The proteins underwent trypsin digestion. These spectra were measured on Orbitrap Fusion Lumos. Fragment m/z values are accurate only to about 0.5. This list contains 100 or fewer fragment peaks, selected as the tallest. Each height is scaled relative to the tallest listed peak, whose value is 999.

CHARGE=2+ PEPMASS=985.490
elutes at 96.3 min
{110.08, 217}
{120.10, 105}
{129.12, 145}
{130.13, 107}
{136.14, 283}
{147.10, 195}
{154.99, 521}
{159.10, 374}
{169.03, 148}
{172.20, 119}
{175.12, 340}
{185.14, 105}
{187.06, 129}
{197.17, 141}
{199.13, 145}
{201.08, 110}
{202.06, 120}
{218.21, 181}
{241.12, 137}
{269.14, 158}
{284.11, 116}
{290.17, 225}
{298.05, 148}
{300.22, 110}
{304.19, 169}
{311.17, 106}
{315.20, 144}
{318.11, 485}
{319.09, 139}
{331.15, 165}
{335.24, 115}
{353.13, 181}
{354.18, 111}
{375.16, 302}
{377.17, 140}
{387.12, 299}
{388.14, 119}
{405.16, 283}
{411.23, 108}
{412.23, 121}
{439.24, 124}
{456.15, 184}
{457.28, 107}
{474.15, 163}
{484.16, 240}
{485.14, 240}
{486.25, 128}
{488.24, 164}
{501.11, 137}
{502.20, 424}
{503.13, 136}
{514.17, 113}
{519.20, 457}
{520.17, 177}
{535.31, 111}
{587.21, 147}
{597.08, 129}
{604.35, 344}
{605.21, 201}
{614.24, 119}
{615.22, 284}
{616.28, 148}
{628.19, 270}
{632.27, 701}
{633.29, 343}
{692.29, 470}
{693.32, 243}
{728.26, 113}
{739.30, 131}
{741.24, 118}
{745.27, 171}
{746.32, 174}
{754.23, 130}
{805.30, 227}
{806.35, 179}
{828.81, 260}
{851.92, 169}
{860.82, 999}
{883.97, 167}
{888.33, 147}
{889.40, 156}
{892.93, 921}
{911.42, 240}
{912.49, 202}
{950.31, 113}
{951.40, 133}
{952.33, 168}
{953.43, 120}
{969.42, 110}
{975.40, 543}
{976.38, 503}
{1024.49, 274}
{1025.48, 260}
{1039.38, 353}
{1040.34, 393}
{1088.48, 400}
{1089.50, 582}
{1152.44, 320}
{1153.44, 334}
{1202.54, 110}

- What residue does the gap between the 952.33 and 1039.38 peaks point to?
  Subtraction gives 87.05, which matches the residue mass of serine (S) (87.03).

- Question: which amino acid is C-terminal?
  Arginine (R).

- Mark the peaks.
  175.12 -> y1, 304.19 -> y2, 375.16 -> y3, 488.24 -> y4, 692.29 -> y6, 805.30 -> y7, 952.33 -> y8, 1039.38 -> y9, 1152.44 -> y10, 892.93 -> y16(2+), 187.06 -> b2, 284.11 -> b3, 169.03 -> b2-H2O, 159.10 -> a2, 136.14 -> Imm-Y, 693.32 -> y6 iso1, 953.43 -> y8 iso1

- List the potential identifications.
  #1 SVPGYSNIISM(ox)IGM(ox)LAER (99%)

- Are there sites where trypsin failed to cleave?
  The peptide contains none.